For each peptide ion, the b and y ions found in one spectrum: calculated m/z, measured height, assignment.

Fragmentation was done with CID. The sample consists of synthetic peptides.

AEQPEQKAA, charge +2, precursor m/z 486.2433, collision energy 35
882.432 : 0.01 b8
811.394 : 0.01 b7
771.400 : 0.28 y7
683.299 : 0.02 b6
643.341 : 0.10 y6
450.725 : 0.23 y8^2
441.719 : 1.00 b8^2
426.198 : 0.02 b4
406.201 : 0.04 b7^2
386.203 : 0.11 y7^2
329.146 : 0.15 b3
201.087 : 0.31 b2
161.092 : 0.01 y2

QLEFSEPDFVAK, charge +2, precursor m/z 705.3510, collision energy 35
1281.636 : 0.05 y11
1263.589 : 0.07 b11
1192.552 : 0.06 b10
1168.552 : 0.16 y10
1093.484 : 0.02 b9
1039.510 : 0.73 y9
946.415 : 0.05 b8
892.441 : 0.52 y8
831.388 : 0.05 b7
805.409 : 0.41 y7
734.336 : 0.10 b6
676.366 : 1.00 y6
641.322 : 0.26 y11^2
605.293 : 0.07 b5
584.780 : 0.04 y10^2
579.314 : 0.06 y5
520.258 : 0.07 y9^2
518.261 : 0.06 b4
464.287 : 0.11 y4
446.724 : 0.04 y8^2
403.208 : 0.02 y7^2
371.193 : 0.27 b3
317.218 : 0.05 y3
242.150 : 0.07 b2
218.150 : 0.02 y2

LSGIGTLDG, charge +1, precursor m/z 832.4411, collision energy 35
757.409 : 1.00 b8
719.357 : 0.08 y8
642.382 : 0.55 b7
632.325 : 0.62 y7
575.304 : 0.18 y6
529.298 : 0.27 b6
462.219 : 0.20 y5
428.250 : 0.05 b5
405.198 : 0.03 y4
371.229 : 0.08 b4
304.150 : 0.03 y3

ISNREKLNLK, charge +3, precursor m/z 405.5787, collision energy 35
615.419 : 0.02 y5
600.310 : 0.01 b5
551.322 : 1.00 y9^2
534.812 : 0.07 b9^2
507.806 : 0.22 y8^2
487.324 : 0.08 y4
478.270 : 0.03 b8^2
421.248 : 0.01 b7^2
374.240 : 0.01 y3
364.706 : 0.02 b6^2
201.123 : 0.02 b2
147.113 : 0.02 y1
130.602 : 0.01 y2^2

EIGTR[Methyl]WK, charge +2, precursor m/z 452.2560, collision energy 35
774.462 : 0.01 y6
757.399 : 0.14 b6
661.378 : 1.00 y5
604.357 : 0.06 y4
571.320 : 0.04 b5
503.309 : 0.05 y3
387.735 : 0.64 y6^2
379.203 : 0.04 b6^2
333.192 : 0.07 y2
331.193 : 0.32 y5^2
302.682 : 0.03 y4^2
300.155 : 0.01 b3
286.164 : 0.02 b5^2
243.134 : 0.09 b2
147.113 : 0.03 y1

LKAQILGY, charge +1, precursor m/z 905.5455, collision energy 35
792.461 : 0.06 y7
724.472 : 0.94 b7
667.450 : 1.00 b6
664.366 : 0.05 y6
593.329 : 0.08 y5
554.366 : 0.47 b5
465.271 : 0.04 y4
441.282 : 0.13 b4
352.187 : 0.02 y3
313.223 : 0.16 b3

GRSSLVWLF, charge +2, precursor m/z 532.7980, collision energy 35
899.510 : 0.15 b8
786.426 : 0.17 b7
600.346 : 0.19 b6
564.318 : 0.02 y4
501.278 : 0.03 b5
465.250 : 0.14 y3
450.259 : 1.00 b8^2
393.716 : 0.05 b7^2
279.170 : 0.10 y2
166.086 : 0.04 y1

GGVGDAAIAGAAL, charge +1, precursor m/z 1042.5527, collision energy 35
985.531 : 0.05 y12
928.510 : 0.02 y11
911.458 : 1.00 b12
840.421 : 0.62 b11
769.384 : 0.17 b10
712.362 : 0.15 b9
657.393 : 0.02 y8
641.325 : 0.20 b8
586.356 : 0.03 y7
528.241 : 0.01 b7
515.319 : 0.04 y6
457.204 : 0.04 b6

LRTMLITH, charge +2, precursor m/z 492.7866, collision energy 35
871.482 : 0.02 y7
829.496 : 1.00 b7
728.449 : 0.87 b6
715.381 : 0.07 y6
615.365 : 0.22 b5
614.333 : 0.03 y5
502.281 : 0.03 b4
483.293 : 0.78 y4
436.245 : 0.04 y7^2
415.252 : 0.07 b7^2
371.240 : 0.08 b3
370.208 : 0.10 y3
270.192 : 0.04 b2
257.124 : 0.40 y2
156.077 : 0.48 y1